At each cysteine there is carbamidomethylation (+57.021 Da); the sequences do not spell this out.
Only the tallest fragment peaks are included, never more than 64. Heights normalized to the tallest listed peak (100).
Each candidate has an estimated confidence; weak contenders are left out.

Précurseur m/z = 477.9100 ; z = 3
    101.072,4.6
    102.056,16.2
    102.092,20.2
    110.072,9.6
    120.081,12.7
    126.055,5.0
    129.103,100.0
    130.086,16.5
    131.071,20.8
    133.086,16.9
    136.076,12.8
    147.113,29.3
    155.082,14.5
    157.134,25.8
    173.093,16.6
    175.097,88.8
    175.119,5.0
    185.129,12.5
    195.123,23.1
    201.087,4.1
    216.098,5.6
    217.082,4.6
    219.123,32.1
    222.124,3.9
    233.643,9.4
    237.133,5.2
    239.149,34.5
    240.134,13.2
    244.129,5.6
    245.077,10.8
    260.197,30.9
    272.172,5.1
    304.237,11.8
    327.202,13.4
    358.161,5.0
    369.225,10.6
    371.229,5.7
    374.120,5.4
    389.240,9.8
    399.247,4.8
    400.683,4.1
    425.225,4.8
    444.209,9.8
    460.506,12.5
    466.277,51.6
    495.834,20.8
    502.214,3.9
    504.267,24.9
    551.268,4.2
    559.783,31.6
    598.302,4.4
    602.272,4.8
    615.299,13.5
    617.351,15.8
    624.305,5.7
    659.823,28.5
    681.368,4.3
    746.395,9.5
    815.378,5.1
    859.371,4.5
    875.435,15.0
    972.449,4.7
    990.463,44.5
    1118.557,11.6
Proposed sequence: IAEKDEELDQ[+0.9840]LK
Confidence in the match: 45%
Could also be: IAEKDEEIDQ[+0.9840]LK (prob. 45%)
What each peak is for the first candidate:
147.11	y1
260.20	y2
389.24	y3
195.12	y3^2
504.27	y4
617.35	y5
746.40	y6
875.44	y7
990.46	y8
1118.56	y9
559.78	y9^2
624.31	y10^2
659.82	y11^2
185.13	b2
815.38	b7
129.10	y1-H2O
130.09	y1-NH3
371.23	y3-H2O
972.45	y8-H2O
551.27	y9-NH3^2
615.30	y10-H2O^2
157.13	a2
358.16	internal ELD
374.12	internal DEE
444.21	internal AEKD
502.21	internal EKDE
102.06	imm(E)

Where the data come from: Organism: Homo sapiens. Proteins were digested with trypsin. Fragmentation type: HCD.